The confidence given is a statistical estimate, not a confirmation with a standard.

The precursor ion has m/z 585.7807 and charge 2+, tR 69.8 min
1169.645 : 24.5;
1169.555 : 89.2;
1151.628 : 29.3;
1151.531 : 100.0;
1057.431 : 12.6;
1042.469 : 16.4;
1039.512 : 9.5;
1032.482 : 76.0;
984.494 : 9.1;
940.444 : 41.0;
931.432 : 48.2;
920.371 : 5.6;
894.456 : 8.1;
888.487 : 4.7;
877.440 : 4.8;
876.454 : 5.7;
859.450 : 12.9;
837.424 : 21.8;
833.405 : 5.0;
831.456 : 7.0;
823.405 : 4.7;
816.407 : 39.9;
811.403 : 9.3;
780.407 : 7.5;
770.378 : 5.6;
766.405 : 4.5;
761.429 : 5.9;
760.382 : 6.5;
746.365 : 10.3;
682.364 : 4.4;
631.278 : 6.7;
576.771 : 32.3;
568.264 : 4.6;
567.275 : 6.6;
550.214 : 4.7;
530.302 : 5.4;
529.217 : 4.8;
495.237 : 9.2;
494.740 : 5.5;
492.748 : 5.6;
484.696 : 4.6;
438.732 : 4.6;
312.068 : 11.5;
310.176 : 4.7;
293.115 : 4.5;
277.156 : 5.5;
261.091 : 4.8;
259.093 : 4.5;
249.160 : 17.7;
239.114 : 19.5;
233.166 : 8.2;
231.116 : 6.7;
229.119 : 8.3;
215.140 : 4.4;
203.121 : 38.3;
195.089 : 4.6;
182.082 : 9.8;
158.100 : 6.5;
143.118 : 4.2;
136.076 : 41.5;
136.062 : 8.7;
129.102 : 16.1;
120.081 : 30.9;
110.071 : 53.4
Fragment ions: imm(Y) 136.076; y1 182.082; a2 203.121; b2 231.116; y2 310.176; p-H2O^2+ 576.771; y5 682.364; y6 811.403; y7 940.444; y8 1039.512
Matches: {"MVEEMQIKY": "99%"}
Chemical formula: C51H83N11O16S2; Error: +0.7 ppm; Explained intensity: 19%; Bonds covered: 6 of 8; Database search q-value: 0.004; Protein's organism: Homo sapiens; Precursor neutral mass: 1169.547 Da

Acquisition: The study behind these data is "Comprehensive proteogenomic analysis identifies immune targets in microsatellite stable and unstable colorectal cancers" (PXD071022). Sample from Homo sapiens. Experimental condition: material: primary tumor tissue (large intestine); clinical group: mucinous adenocarcinoma; extract: HLA class I peptides (W6/32 immunoprecipitation). Which protease was used? None; the peptides were measured undigested. The data come from Orbitrap Ascend.